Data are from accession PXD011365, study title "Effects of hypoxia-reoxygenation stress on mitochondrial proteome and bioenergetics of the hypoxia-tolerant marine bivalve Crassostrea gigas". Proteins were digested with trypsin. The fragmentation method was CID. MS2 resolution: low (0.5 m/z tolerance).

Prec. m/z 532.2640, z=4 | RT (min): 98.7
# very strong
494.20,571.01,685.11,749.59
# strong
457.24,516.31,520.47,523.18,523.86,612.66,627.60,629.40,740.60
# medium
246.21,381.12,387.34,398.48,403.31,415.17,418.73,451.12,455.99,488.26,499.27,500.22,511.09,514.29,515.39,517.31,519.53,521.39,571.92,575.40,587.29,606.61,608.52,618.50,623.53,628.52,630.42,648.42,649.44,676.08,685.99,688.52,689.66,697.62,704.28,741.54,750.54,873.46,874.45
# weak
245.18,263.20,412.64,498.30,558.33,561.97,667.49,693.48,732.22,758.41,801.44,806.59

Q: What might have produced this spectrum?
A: C(cam)IELIEDLTEDKDNYKK
Probability: 99%
Also possible: none

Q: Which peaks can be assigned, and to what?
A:
mz,ion
667.49,y5
520.47,y8++
571.01,y9++
381.12,y9+++
627.60,y10++
418.73,y10+++
685.11,y11++
457.24,y11+++
749.59,y12++
500.22,y12+++
403.31,b3
516.31,b4
629.40,b5
758.41,b6
873.46,b7
494.20,b8++
498.30,b4-H2O
246.21,a2
488.26,a4
618.50,y15+++ or y10-H2O++
517.31,b4 13C
630.42,b5 13C
874.45,b7 13C

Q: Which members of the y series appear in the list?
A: y5, y8, y9, y10, y11 and y12.